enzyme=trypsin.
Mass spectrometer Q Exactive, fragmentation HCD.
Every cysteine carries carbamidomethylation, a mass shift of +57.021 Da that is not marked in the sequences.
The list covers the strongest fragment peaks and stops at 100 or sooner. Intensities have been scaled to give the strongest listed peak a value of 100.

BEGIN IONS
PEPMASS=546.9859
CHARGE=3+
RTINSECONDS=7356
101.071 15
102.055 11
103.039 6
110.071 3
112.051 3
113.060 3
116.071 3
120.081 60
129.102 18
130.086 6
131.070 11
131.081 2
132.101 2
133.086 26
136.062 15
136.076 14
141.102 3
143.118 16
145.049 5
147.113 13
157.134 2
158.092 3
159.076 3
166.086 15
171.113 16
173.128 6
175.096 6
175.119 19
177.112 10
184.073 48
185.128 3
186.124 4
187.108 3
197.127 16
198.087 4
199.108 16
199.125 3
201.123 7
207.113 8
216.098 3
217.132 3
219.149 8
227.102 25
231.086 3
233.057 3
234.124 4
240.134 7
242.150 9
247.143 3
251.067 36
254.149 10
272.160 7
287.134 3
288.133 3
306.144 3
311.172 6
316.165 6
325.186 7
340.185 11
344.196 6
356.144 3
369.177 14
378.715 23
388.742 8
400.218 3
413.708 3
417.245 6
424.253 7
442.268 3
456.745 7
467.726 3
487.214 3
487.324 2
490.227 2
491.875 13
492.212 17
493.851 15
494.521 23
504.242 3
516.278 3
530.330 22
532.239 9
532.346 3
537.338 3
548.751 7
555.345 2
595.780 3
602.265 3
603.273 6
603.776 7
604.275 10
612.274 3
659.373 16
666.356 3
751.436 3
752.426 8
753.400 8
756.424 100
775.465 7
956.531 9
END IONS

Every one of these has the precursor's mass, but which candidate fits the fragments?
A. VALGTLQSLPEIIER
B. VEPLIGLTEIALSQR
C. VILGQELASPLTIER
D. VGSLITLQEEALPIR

VALGTLQSLPEIIER, labeled A. The b and y ions that match come to 10 for A, 1 for B, 2 for C and 1 for D.

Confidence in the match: 0.99
Marked peaks: 101.071 is Imm-Q, 102.055 is Imm-E, 143.118 is a2, 158.092 is y1-NH3, 171.113 is b2, 175.119 is y1, 242.150 is internal-ALG, 254.149 is internal-LGT-H2O, 272.160 is internal-LGT, 287.134 is y2-NH3, 340.185 is internal-LPE, 378.715 is y6^2, 400.218 is y3-NH3, 417.245 is y3, 424.253 is b5-H2O, 442.268 is b5, 530.330 is y4, 537.338 is b6-H2O, 555.345 is b6, 659.373 is y5, 752.426 is b8-H2O, 756.424 is y6, 956.531 is y8